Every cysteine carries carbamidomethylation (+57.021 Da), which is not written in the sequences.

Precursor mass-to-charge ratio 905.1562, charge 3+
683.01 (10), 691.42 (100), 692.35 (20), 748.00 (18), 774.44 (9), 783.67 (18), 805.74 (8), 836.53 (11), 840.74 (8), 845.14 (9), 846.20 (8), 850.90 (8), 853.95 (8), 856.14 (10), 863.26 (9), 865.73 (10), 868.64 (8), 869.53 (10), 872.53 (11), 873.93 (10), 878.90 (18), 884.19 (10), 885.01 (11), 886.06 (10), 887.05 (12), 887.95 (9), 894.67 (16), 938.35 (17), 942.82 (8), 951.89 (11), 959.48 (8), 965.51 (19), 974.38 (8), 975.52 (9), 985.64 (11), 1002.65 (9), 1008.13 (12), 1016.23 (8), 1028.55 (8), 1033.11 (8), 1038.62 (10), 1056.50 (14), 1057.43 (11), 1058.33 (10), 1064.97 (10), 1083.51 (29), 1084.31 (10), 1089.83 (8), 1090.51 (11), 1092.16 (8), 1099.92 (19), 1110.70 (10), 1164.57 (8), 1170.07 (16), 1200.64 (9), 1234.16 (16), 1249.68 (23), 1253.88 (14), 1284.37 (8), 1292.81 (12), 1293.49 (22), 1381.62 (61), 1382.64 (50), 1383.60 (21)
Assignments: y21²⁺ = 1200.64 | y23²⁺ = 1292.81 | b13²⁺ = 683.01 | b16²⁺ = 885.01 | b22²⁺ = 1234.16
Possible peptides:
#1 KSPTGPLDRDALLQYLEQQALEVK with an M+1 precursor 0.35
Neutral mass: 2712.447 Da (M+1 peak)

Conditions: Proteins were subjected to digestion with trypsin. Precursor fragmentation: CID. Fragments were measured at unit resolution, so match them within 0.5 m/z.